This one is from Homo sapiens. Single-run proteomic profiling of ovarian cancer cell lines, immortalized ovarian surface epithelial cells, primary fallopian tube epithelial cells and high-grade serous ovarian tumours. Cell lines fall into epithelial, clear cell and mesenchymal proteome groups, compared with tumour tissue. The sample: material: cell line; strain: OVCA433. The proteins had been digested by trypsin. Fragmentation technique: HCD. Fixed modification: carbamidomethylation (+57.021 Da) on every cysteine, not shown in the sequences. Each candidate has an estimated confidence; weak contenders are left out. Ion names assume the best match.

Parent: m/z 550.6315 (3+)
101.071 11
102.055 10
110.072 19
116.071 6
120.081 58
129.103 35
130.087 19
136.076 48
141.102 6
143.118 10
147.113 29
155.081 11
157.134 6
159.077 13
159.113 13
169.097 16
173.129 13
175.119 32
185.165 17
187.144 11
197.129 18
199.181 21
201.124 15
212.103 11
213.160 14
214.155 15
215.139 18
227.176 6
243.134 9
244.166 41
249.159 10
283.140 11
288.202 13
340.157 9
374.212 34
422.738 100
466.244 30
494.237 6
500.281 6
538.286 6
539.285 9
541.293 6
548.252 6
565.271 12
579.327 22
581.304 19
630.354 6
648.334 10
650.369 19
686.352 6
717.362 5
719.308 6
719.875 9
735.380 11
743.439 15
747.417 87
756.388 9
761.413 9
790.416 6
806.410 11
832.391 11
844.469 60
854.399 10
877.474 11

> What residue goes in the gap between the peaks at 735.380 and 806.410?
The distance between the peaks is 71.030, which fits the residue mass of alanine (A), 71.037.

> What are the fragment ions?
- y(1), 175.119
- y(4), 466.244
- y(5), 579.327
- y(6), 650.369
- y(7), 747.417
- y(7)^2, 374.212
- y(8), 844.469
- y(8)^2, 422.738
- y(16)^2, 761.413
- b(6), 581.304
- b(8), 735.380
- b(9), 806.410
- a(1), 101.071
- a(2), 214.155
- int AP-CO, 141.102
- int GP, 155.081
- int AP, 169.097
- int PN, 212.103
- int PNA, 283.140
- int PNAGPG, 494.237
- immonium F, 120.081

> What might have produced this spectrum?
QLPNAGPGAPPALGFSR (secure)